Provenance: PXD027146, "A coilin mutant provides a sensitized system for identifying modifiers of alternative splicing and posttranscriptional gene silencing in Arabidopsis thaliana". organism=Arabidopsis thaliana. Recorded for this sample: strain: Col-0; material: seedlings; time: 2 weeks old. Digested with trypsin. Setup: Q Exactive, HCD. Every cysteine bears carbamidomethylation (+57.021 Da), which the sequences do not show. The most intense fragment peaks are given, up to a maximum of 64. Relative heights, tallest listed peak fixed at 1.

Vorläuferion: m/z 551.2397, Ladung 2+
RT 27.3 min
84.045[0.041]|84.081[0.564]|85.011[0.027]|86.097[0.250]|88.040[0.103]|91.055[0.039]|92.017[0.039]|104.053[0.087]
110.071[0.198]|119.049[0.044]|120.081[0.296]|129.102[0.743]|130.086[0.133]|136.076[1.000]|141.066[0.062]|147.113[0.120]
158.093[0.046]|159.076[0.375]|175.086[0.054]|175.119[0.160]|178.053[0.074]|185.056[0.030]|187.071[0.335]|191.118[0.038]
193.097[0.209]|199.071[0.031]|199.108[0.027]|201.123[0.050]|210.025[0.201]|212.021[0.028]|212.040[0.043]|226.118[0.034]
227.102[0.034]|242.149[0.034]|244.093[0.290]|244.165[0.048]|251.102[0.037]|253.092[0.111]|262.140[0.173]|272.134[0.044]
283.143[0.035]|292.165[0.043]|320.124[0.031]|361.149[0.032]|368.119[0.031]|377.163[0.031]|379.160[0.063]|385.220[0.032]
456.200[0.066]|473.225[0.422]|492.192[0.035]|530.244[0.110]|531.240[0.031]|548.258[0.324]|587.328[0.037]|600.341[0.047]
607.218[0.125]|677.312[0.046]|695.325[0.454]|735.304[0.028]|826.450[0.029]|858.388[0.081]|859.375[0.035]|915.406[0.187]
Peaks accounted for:
ion	m/z
y1 +R	175.119
y4 +GW(ox)N	548.258
y5 +F	695.325
y6 +Y	858.388
y7 +G	915.406
b2 +DA	187.071
b3 +G	244.093
y1-NH3	158.093
y2-NH3	272.134
y3-H2O	473.225
y4-H2O	530.244
a1	88.040
a2	159.076
immonium F	120.081
immonium Y	136.076
Sequences that fit:
* DAGYFGW(ox)NR, likely
Neutral mass: 1100.465 Da